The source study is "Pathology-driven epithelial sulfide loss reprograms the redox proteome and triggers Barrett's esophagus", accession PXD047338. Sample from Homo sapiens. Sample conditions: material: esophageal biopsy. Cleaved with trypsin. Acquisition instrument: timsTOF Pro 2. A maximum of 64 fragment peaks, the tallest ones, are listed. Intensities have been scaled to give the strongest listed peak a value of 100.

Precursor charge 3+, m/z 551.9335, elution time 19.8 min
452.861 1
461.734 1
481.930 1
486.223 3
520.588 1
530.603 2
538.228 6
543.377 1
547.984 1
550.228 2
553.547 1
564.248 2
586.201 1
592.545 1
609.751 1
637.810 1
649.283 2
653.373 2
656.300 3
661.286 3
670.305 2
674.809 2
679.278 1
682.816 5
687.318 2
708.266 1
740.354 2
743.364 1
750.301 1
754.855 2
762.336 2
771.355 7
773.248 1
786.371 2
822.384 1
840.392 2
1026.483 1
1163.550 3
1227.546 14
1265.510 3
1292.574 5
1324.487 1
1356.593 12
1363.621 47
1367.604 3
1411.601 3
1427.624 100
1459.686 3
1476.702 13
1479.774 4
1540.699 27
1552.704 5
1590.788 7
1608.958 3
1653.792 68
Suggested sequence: LLAEKEREM[+15.9949]AEM[+31.9898]R
Assignment confidence: high
Mods: oxidation on M9 and dioxidation on M12 | Explained intensity: 74% | Bond coverage: 6 of 12 | Protein match: Prelamin-A/C (LMNA, P02545) | Neutral mass: 1652.779 Da | Order not shown by the fragments: E6-M9, A10-R13
Explained peaks: 538.228 y(4) | 550.228 y(8)(2+) | 1227.546 y(9) | 1356.593 y(10) | 1427.624 y(11) | 1540.699 y(12) | 1163.550 y(9)-CH4SO | 1363.621 y(11)-CH4SO | 1476.702 y(12)-CH4SO | 530.603 precursor-CH4SO(3+) | 1653.792 precursor